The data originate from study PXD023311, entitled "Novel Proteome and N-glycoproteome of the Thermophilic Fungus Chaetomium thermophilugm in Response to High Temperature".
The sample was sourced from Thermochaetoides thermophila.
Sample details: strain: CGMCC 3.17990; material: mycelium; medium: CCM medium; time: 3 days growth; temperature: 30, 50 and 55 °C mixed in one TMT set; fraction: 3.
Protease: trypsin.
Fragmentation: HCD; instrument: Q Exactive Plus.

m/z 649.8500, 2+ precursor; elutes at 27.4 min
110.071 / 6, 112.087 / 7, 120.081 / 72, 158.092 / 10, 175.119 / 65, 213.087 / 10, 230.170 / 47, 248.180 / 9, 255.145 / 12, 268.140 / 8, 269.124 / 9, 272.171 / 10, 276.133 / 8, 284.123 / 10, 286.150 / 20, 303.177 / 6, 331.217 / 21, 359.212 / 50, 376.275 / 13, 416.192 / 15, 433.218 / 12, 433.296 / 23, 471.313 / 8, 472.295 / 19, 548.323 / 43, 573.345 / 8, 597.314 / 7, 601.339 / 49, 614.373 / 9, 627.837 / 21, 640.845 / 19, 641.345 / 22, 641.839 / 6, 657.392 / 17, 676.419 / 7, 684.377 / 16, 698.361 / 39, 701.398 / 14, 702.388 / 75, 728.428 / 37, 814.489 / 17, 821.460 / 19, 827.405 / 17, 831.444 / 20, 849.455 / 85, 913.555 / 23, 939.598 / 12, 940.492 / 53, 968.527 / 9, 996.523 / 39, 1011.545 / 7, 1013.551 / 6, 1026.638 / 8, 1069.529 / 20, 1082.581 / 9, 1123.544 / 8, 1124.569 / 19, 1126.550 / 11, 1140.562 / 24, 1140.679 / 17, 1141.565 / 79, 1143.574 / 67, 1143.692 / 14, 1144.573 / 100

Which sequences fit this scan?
{"[+229.1629]-ELETFFQR": 0.99}

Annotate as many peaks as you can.
849.46 is b5, 702.39 is b4, 120.08 is immonium F, 175.12 is y1, 940.49 is y7, 359.21 is b1, 601.34 is b3, 230.17 is whole tag, 996.52 is b6, 698.36 is y5, 641.35 is prec-H2O^2+ isotope, 331.22 is a1, 831.44 is b5-H2O, 286.15 is y2-NH3, 640.85 is prec-H2O^2+, 821.46 is a5, 472.30 is b2, 827.41 is y6, 684.38 is b4-H2O, 433.22 is y3-NH3, 158.09 is y1-NH3, 968.53 is a6, 276.13 is internal-FQ, 573.35 is a3, 112.09 is immonium R-NH3, 597.31 is y4, 303.18 is y2

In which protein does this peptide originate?
Phosphoribosylformylglycinamidine synthase (CTHT_0031290, G0S4K1, Chaetomium thermophilum), residues 1172 to 1179.

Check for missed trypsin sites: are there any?
No missed sites.